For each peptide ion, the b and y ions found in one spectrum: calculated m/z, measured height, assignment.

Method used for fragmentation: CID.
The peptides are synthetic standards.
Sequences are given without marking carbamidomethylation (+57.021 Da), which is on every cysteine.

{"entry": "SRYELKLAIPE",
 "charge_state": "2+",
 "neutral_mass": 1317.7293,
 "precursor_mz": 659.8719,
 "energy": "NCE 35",
 "data": [[244.140,2,"b2"],[245.113,37,"y2"],[358.197,3,"y3"],[445.758,5,"b7(2+)"],[481.277,3,"b8(2+)"],[536.246,6,"b4"],[537.819,17,"b9(2+)"],[538.305,9,"y9(2+)"],[542.318,3,"y5"],[586.345,21,"b10(2+)"],[616.356,2,"y10(2+)"],[649.330,11,"b5"],[777.425,6,"b6"],[783.497,2,"y7"],[890.509,4,"b7"],[961.547,18,"b8"],[1074.631,100,"b9"],[1075.603,43,"y9"],[1171.683,4,"b10"]]}

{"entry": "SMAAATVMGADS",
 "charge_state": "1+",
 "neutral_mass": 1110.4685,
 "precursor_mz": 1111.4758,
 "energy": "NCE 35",
 "data": [[432.191,2,"b5"],[480.176,8,"y5"],[533.239,2,"b6"],[579.244,8,"y6"],[632.307,18,"b7"],[680.292,10,"y7"],[751.329,6,"y8"],[763.348,20,"b8"],[820.369,17,"b9"],[822.366,6,"y9"],[891.406,34,"b10"],[893.403,9,"y10"],[1006.433,100,"b11"],[1024.444,2,"y11"]]}

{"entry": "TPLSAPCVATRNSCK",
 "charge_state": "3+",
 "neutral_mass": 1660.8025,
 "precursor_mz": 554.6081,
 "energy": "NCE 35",
 "data": [[199.108,5,"b2"],[312.192,7,"b3"],[399.224,3,"b4"],[418.706,1,"y7(2+)"],[470.261,6,"b5"],[508.218,1,"y4"],[548.255,15,"y9(2+)"],[596.782,51,"y10(2+)"],[632.300,31,"y11(2+)"],[664.320,1,"y5"],[675.816,100,"y12(2+)"],[678.340,1,"b13(2+)"],[732.358,64,"y13(2+)"],[758.356,2,"b14(2+)"],[765.367,2,"y6"],[780.885,8,"y14(2+)"],[836.404,2,"y7"]]}

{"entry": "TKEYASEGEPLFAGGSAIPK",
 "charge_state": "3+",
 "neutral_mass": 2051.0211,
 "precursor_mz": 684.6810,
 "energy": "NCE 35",
 "data": [[244.166,26,"y2"],[350.703,1,"y8(2+)"],[357.250,5,"y3"],[424.237,9,"y9(2+)"],[428.287,2,"y4"],[480.779,1,"y10(2+)"],[498.219,4,"b9(2+)"],[515.319,3,"y5"],[522.256,2,"b4"],[529.306,54,"y11(2+)"],[546.746,4,"b10(2+)"],[572.340,15,"y6"],[593.293,5,"b5"],[603.288,22,"b11(2+)"],[622.338,3,"y13(2+)"],[629.362,70,"y7"],[676.822,13,"b12(2+)"],[700.399,42,"y8"],[712.341,35,"b13(2+)"],[730.375,2,"y15(2+)"],[740.851,14,"b14(2+)"],[765.894,4,"y16(2+)"],[769.362,4,"b15(2+)"],[809.368,6,"b7"],[812.878,3,"b16(2+)"],[847.467,31,"y9"],[848.397,23,"b17(2+)"],[866.389,1,"b8"],[904.939,100,"b18(2+)"],[953.465,4,"b19(2+)"],[960.551,3,"y10"],[995.432,27,"b9"],[1057.604,7,"y11"],[1205.568,9,"b11"]]}

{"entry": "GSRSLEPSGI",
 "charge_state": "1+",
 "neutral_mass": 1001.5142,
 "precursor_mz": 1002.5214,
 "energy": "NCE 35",
 "data": [[301.162,5,"b3"],[373.208,12,"y4"],[388.194,6,"b4"],[501.278,12,"b5"],[502.251,1,"y5"],[630.321,100,"b6"],[727.373,1,"b7"],[814.405,5,"b8"],[858.468,6,"y8"],[871.427,14,"b9"],[945.500,1,"y9"]]}

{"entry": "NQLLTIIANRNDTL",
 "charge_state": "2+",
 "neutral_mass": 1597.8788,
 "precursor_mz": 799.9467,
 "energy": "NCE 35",
 "data": [[243.109,3,"b2"],[356.193,15,"b3"],[462.219,3,"y4"],[469.277,11,"b4"],[569.341,3,"b10(2+)"],[570.325,9,"b5"],[618.321,12,"y5"],[626.362,3,"b11(2+)"],[678.896,2,"y12(2+)"],[683.409,23,"b6"],[732.363,41,"y6"],[734.399,100,"b13(2+)"],[742.925,4,"y13(2+)"],[867.530,13,"b8"],[916.485,48,"y8"],[981.573,4,"b9"],[1029.569,15,"y9"],[1130.616,28,"y10"],[1137.674,16,"b10"],[1243.700,11,"y11"],[1251.717,5,"b11"],[1356.785,6,"y12"],[1366.744,6,"b12"]]}

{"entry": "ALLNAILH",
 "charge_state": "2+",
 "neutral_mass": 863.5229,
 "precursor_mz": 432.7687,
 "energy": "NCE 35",
 "data": [[156.077,4,"y1"],[185.128,41,"b2"],[269.161,8,"y2"],[298.213,15,"b3"],[340.708,32,"y6(2+)"],[382.245,18,"y3"],[397.250,9,"y7(2+)"],[412.255,7,"b4"],[453.282,13,"y4"],[483.293,9,"b5"],[567.325,47,"y5"],[596.377,2,"b6"],[680.409,100,"y6"],[709.461,2,"b7"]]}

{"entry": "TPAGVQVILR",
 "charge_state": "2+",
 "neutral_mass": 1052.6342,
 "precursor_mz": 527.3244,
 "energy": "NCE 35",
 "data": [[175.119,4,"y1"],[199.108,9,"b2"],[270.145,13,"b3"],[288.203,11,"y2"],[327.166,7,"b4"],[364.245,3,"y6(2+)"],[401.287,16,"y3"],[426.235,16,"b5"],[428.274,8,"y8(2+)"],[476.801,100,"y9(2+)"],[500.355,22,"y4"],[554.293,3,"b6"],[628.414,59,"y5"],[653.362,5,"b7"],[727.482,16,"y6"],[766.446,5,"b8"],[784.504,48,"y7"],[855.541,41,"y8"],[879.530,4,"b9"],[952.594,2,"y9"]]}

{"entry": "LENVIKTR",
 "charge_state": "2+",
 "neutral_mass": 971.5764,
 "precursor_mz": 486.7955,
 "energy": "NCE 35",
 "data": [[175.119,9,"y1"],[243.134,22,"b2"],[259.176,2,"y4(2+)"],[276.167,17,"y2"],[308.711,1,"y5(2+)"],[349.216,1,"b6(2+)"],[357.177,37,"b3"],[365.732,100,"y6(2+)"],[399.740,1,"b7(2+)"],[404.262,42,"y3"],[430.253,32,"y7(2+)"],[456.245,31,"b4"],[517.346,87,"y4"],[569.329,8,"b5"],[616.414,24,"y5"],[730.457,64,"y6"],[798.472,3,"b7"],[859.500,4,"y7"]]}

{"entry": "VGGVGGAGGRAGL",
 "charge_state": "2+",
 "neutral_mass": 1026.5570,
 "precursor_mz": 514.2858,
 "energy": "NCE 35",
 "data": [[157.097,2,"b2"],[214.119,14,"b3"],[260.160,2,"y3"],[313.187,15,"b4"],[358.196,3,"y9(2+)"],[370.208,8,"b5"],[384.709,2,"b10(2+)"],[407.730,3,"y10(2+)"],[416.262,3,"y4"],[420.228,4,"b11(2+)"],[427.230,5,"b6"],[436.241,15,"y11(2+)"],[448.738,10,"b12(2+)"],[464.752,12,"y12(2+)"],[473.283,12,"y5"],[498.267,13,"b7"],[530.305,46,"y6"],[555.289,2,"b8"],[601.342,16,"y7"],[658.363,36,"y8"],[715.385,100,"y9"],[768.411,7,"b10"],[814.453,3,"y10"],[839.448,3,"b11"],[871.474,3,"y11"],[896.470,1,"b12"],[928.496,2,"y12"]]}

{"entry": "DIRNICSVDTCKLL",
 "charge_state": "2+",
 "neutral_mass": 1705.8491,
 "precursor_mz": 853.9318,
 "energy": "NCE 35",
 "data": [[373.281,4,"y3"],[385.219,4,"b3"],[499.262,3,"b4"],[533.312,3,"y4"],[587.780,3,"b10(2+)"],[604.804,2,"y10(2+)"],[612.346,10,"b5"],[634.359,15,"y5"],[667.795,2,"b11(2+)"],[731.842,7,"b12(2+)"],[739.876,3,"y12(2+)"],[749.386,9,"y6"],[772.377,13,"b6"],[788.385,100,"b13(2+)"],[796.418,70,"y13(2+)"],[859.409,3,"b7"],[935.487,4,"y8"],[958.477,35,"b8"],[1073.504,43,"b9"],[1095.517,3,"y9"],[1174.552,16,"b10"],[1208.601,1,"y10"],[1322.644,2,"y11"],[1334.583,24,"b11"],[1462.678,7,"b12"]]}